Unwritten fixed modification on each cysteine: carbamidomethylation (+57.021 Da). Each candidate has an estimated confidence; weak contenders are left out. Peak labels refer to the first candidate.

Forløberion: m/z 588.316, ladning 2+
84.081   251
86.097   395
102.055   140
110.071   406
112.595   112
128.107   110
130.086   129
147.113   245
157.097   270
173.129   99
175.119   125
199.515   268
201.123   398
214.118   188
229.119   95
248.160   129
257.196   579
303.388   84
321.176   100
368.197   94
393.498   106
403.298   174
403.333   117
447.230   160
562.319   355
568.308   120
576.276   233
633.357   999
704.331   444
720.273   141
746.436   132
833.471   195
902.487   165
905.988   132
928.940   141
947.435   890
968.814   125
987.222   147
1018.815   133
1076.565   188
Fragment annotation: y1 (147.113), y2 (248.160), y6 (562.319), y7 (633.357), y8 (746.436), y9 (833.471), y12 (1076.565), b2 (157.097), b3 (214.118), y1-NH3 (130.086), imm(K-NH3) (84.081), imm(L/I) (86.097), imm(E) (102.055)
ID: VGGESIAGGTVTK [secure, 99%]
PTMs: none | Explained intensity: 39% | Backbone bonds with an ion: 9 of 12
Probably mixed in: VEGWQESNAR, charge 2, m/z 588.27; its peaks: y1 (175.119), b2 (229.119), y4 (447.230), y5 (576.276), y6 (704.331), y8 (947.435)

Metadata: This sample is of Schistosoma mansoni origin. Sample details: material: esophageal fragment of adult worm; time: adult, 45 days after mouse infection. Proteins were proteolysed with trypsin. Acquisition was done on Q Exactive HF.